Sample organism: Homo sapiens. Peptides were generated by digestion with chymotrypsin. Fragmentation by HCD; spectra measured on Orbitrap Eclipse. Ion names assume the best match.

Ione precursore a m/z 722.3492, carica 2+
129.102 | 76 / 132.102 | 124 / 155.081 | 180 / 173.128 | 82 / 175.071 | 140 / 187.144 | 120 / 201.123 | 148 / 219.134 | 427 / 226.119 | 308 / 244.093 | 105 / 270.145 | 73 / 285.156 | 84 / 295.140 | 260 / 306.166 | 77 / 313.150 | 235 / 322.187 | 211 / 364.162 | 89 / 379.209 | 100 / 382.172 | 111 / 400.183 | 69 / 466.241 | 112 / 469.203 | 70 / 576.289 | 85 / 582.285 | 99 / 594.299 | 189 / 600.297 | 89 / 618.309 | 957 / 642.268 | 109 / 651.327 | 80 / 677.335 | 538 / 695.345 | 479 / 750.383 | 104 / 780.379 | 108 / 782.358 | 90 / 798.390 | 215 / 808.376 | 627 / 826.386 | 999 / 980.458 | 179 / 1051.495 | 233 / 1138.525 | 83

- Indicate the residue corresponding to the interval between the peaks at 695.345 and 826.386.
  The interval measures 131.041 and matches methionine (M), residue mass 131.040.

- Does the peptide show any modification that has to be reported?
  None to report.

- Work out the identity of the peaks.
  132.102 = y1, 155.081 = internal PG, 175.071 = internal SS, 201.123 = y2-H2O, 219.134 = y2, 226.119 = internal PGA, 306.166 = y3, 313.150 = internal PGAS, 322.187 = b3, 379.209 = b4, 400.183 = internal PGASS, 466.241 = b5, 576.289 = b6-H2O, 594.299 = b6, 600.297 = y7-H2O, 618.309 = y7, 677.335 = b7-H2O, 695.345 = b7, 798.390 = a8, 808.376 = b8-H2O, 826.386 = b8, 980.458 = b10, 1051.495 = b11, 1138.525 = b12

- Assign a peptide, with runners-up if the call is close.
  ALHGSQTMPGASSSL (prob. 99%)